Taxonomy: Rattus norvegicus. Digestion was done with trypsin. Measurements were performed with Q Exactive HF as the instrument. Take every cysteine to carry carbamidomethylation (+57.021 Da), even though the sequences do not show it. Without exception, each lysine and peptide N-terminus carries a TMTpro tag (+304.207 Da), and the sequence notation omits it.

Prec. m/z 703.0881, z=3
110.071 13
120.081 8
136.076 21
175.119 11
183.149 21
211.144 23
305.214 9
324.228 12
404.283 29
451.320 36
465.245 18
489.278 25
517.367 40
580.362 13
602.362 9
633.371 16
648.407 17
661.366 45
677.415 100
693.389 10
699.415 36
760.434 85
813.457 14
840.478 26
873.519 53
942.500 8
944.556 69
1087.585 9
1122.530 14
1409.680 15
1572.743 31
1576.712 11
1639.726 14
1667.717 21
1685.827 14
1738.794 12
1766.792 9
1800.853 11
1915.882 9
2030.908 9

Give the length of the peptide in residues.
Residue count: 13.

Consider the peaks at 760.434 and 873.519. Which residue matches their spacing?
Gap 113.085: leucine or isoleucine (L/I), residue mass 113.084.

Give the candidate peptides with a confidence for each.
{"CPVVLAPLLYPEK": "99%"}

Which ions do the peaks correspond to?
677.42 y3, 760.43 b4, 944.56 b6, 873.52 b5, 661.37 b3, 451.32 y1, 840.48 y4, 211.14 internal PL, 183.15 internal PL-CO, 136.08 immonium Y, 465.25 b1, 633.37 a3, 580.36 y2, 324.23 internal PLL, 305.21 cleaved tag

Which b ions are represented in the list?
b1, b3, b4, b5 and b6.